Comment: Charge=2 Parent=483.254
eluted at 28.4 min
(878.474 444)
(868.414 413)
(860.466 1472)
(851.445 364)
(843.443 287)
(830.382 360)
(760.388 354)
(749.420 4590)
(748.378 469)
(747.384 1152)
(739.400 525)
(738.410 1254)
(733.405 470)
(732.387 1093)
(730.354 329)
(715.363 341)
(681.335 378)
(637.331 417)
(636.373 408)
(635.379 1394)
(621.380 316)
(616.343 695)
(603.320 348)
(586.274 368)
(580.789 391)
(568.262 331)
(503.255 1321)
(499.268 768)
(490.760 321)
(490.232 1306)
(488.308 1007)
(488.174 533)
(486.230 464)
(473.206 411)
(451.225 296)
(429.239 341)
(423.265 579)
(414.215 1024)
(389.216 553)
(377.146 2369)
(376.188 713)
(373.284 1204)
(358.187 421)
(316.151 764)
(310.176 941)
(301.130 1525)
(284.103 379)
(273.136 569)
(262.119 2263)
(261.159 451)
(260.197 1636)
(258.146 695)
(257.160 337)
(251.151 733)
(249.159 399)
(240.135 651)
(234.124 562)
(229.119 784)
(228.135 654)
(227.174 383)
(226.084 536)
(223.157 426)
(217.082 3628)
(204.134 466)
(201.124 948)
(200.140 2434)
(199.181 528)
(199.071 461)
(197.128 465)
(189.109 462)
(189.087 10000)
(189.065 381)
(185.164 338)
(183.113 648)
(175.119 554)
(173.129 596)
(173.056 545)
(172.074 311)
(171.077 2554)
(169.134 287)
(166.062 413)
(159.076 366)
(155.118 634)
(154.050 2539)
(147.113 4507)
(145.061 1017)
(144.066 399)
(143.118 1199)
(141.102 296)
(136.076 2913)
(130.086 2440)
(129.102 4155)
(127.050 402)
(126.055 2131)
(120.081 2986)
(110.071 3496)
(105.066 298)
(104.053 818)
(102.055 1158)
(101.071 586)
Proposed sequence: SENFDLLK
ID confidence: very strong, 99%
PTMs: none | Chemical formula: C43H68N10O15 | Cleavages seen: 7 of 7 | Observed mass: 964.493 Da
What each peak is: 102.055 -> E immonium; 120.081 -> F immonium; 129.102 -> y1-18; 130.086 -> y1-17; 147.113 -> y1; 189.087 -> a2; 199.071 -> b2-18; 217.082 -> b2; 260.197 -> y2; 373.284 -> y3; 376.188 -> int(FDL); 377.146 -> int(NFD); 488.308 -> y4; 490.232 -> int(NFDL); 635.379 -> y5; 732.387 -> y6-17; 749.420 -> y6; 878.474 -> y7

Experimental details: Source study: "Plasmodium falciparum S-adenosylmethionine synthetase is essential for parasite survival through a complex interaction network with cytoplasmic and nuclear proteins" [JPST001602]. Conditions of this sample: organism: Plasmodium falciparum; strain: NF54; extract: streptavidin pull-down of biotinylated proteins; method: nanoLC-MS/MS Orbitrap Exploris 480 DDA positive mode. Proteins were cut into peptides with trypsin. Note that fragmentation was by HCD.